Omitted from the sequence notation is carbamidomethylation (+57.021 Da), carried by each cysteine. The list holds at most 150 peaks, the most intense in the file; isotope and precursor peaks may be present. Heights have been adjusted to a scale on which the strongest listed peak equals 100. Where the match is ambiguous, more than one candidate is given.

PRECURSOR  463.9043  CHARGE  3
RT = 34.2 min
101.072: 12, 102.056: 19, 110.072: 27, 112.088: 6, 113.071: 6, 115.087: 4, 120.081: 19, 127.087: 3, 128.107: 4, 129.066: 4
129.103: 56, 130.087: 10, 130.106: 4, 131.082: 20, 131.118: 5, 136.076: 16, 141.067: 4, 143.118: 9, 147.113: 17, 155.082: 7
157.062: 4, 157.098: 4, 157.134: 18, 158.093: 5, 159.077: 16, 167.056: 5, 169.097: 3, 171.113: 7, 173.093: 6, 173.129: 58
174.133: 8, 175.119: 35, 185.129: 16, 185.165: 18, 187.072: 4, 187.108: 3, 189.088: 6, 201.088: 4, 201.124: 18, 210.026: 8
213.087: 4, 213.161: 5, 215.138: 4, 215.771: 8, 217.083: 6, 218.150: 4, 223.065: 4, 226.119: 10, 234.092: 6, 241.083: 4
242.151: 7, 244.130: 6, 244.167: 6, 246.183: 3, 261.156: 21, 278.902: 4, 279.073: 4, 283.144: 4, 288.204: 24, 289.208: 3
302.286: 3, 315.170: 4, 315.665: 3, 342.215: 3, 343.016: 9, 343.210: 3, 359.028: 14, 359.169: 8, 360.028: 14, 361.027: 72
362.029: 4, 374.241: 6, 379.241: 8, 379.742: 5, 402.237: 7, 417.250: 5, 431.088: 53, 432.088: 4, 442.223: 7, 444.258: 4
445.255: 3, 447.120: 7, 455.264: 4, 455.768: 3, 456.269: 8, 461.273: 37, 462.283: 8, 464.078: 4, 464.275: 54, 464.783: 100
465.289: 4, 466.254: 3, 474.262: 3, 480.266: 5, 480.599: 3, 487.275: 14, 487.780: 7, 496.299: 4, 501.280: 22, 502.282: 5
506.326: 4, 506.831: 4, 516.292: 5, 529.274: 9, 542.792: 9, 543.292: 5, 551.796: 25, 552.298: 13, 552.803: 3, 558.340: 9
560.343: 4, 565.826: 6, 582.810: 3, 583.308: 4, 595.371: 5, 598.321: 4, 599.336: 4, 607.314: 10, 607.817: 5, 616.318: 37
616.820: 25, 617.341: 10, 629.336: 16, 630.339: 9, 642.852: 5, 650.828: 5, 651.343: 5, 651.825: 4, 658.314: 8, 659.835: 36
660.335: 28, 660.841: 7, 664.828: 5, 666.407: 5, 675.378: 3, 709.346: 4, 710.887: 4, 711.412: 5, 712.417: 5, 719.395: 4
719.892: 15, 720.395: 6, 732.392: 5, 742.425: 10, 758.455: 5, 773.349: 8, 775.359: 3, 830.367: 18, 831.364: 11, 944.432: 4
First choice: SDRLGEDGVSLNK, 90%
Molecular formula: C56H96N18O23
Calculated monoisotopic mass: 1388.6896 Da
Mass error: +1.1 ppm
Bond coverage: 9 of 12
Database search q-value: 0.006
Taxon: Ectocarpus siliculosus
Fragment annotation: 129.103 (y1-18); 461.273 (y4); 501.280 (a5); 261.156 (y2); 131.082 (y2^2); 102.056 (imm. E); 830.367 (b8); 147.113 (y1); 831.364 (b8 isotope); 130.087 (y1-17); 529.274 (b5); 773.349 (b7); 658.314 (b6); 359.169 (b3); 244.130 (y2-17); 374.241 (y3); 112.088 (imm. R-17); 502.282 (a5 isotope); 732.392 (y7); 130.106 (y1-18 isotope); 560.343 (y5)

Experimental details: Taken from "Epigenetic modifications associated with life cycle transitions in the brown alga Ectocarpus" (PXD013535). organism=Ectocarpus siliculosus. The digestion used trypsin. Spectra were recorded on Q Exactive HF-X using HCD fragmentation.